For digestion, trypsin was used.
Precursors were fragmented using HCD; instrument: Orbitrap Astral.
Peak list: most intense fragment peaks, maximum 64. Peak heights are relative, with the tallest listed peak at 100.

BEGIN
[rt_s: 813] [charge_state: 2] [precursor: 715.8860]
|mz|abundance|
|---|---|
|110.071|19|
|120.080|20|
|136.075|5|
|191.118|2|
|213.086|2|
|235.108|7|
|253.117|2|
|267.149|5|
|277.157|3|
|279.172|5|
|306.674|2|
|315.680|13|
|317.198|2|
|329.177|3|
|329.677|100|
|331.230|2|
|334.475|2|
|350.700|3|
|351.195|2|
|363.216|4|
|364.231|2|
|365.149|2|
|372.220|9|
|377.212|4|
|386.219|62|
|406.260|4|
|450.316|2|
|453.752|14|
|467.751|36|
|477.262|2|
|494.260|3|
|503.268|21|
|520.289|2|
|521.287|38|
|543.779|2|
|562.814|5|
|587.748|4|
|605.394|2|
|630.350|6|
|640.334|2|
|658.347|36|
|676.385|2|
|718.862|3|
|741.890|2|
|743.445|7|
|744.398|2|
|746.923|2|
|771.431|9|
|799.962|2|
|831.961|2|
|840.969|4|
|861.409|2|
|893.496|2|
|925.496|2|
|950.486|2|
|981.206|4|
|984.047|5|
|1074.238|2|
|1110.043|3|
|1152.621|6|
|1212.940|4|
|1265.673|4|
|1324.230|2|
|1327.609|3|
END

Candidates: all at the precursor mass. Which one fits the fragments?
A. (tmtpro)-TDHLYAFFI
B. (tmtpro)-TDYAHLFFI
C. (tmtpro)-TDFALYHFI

Answer: A, (tmtpro)-TDHLYAFFI. Match counts for b and y ions: 8 for A, 6 for B and 4 for C.

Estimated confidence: high
Annotated peaks: 279.172 y2; 406.260 b1; 521.287 b2; 658.347 b3; 771.431 b4; 386.219 b4++; 467.751 b5++; 503.268 b6++; 640.334 b3-H2O; 377.212 b4-H2O++; 494.260 b6-H2O++; 630.350 a3; 235.108 int(YA); 110.071 imm. H; 120.080 imm. F; 136.075 imm. Y